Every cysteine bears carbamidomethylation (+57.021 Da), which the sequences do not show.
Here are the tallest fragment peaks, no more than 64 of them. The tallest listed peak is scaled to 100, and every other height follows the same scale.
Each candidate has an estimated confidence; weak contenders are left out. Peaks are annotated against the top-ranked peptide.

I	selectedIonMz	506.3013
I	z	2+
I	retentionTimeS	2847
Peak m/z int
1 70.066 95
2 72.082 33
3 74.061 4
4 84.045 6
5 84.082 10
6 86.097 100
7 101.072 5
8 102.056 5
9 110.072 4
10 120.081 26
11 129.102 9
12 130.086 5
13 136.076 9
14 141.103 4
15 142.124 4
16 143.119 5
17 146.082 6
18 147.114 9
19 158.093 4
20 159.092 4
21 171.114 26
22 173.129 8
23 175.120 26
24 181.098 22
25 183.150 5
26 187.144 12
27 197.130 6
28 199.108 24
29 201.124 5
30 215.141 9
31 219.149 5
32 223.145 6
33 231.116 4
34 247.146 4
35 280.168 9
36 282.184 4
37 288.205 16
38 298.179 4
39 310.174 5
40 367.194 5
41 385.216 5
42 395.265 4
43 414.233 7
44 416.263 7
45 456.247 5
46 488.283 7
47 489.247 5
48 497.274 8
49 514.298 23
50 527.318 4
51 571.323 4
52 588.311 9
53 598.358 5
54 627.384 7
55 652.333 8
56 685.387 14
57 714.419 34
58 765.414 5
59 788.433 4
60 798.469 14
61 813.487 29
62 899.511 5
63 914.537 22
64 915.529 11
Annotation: 70.066 is Imm-P, 72.082 is Imm-V, 74.061 is Imm-T, 84.045 is Imm-E-H2O, 86.097 is Imm-L/I, 102.056 is Imm-E, 158.093 is y1-NH3, 171.114 is a2, 173.129 is int(TV-CO), 175.120 is y1, 181.098 is b2-H2O, 199.108 is b2, 201.124 is int(TV), 280.168 is b3-H2O, 288.205 is y2, 298.179 is b3, 367.194 is b4-H2O, 385.216 is b4, 497.274 is y4-NH3, 514.298 is y4, 627.384 is y5, 714.419 is y6, 813.487 is y7, 914.537 is y8
Matches:
- PTVSLPELR, 99%
Chemical formula: C45H78N12O14
Calculated monoisotopic mass: 1010.5760 Da
Mass error: +11.9 ppm
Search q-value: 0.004
Peptide ends: one end was not made by the enzyme
Residues the ladder does not order: P6-E7

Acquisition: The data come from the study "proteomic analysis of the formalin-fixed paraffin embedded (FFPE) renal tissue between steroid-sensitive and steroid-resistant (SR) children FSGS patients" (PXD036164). The biological material was derived from Homo sapiens. Sample conditions: material: kidney biopsy, formalin-fixed paraffin-embedded; clinical group: focal segmental glomerulosclerosis (children). Enzyme: trypsin. The instrument in this experiment was Q Exactive HF; ions were fragmented by HCD.